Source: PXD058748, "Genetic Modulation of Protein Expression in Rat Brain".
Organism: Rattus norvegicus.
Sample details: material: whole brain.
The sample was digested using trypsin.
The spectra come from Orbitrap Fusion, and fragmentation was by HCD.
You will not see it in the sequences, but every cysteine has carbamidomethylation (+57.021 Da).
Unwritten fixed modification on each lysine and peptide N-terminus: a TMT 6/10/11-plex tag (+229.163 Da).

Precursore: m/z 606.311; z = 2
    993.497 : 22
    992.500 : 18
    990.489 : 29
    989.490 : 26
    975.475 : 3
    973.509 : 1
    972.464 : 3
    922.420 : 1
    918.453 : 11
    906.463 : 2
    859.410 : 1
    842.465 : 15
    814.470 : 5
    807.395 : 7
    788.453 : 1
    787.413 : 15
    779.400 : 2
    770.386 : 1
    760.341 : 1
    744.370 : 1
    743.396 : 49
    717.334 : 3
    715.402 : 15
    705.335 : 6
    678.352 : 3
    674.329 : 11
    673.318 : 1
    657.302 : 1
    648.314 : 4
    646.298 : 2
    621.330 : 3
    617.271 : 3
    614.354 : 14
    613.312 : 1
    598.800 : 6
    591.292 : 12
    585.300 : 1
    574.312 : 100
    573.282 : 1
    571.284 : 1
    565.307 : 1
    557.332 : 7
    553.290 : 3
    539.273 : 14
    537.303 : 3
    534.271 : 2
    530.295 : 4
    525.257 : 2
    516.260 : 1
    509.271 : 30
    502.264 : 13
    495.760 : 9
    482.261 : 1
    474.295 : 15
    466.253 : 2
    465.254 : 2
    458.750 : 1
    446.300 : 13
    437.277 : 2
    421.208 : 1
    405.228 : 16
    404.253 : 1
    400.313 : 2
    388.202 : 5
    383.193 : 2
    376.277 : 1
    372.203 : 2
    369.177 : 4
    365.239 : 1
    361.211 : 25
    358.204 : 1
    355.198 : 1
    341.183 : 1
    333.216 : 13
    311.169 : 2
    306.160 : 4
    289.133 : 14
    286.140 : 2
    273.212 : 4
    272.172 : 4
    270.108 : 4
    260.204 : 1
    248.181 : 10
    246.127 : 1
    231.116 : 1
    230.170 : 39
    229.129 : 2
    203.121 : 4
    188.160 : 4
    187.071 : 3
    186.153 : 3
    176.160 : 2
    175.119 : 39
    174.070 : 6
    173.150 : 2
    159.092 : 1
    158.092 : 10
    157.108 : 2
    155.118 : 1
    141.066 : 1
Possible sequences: {"MLM[+15.9949]GEVMR": "99%"}
Mods: oxidation on M3
Formula: C47[13C]4H91N12[15N]O14S3
Calculated monoisotopic mass: 1210.6075 Da
Share of listed intensity explained: 57%
Bond coverage: 7 of 7
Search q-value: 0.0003
Measured neutral mass: 1210.607 Da
Order not shown by the fragments: none
Fragment ions: 157.11 is y1-H2O+; 158.09 is y1-NH3+; 175.12 is y1+; 230.17 is whole tag; 286.14 is internal GEV; 289.13 is y2-NH3+; 306.16 is y2+; 333.22 is a1+; 361.21 is b1+; 388.20 is y3-NH3+; 405.23 is y3+; 446.30 is a2+; 474.30 is b2+; 516.26 is y4-H2O+; 534.27 is y4+; 557.33 is b3-CH4SO+; 573.28 is y5-H2O+; 574.31 is parent-CH4SO++; 591.29 is y5+; 614.35 is b4-CH4SO+; 621.33 is b3+; 674.33 is y6-CH4SO+; 678.35 is b4+; 743.40 is b5-CH4SO+; 779.40 is a5+; 787.41 is y7-CH4SO+; 807.40 is b5+; 842.47 is b6-CH4SO+; 906.46 is b6+; 973.51 is b7-CH4SO+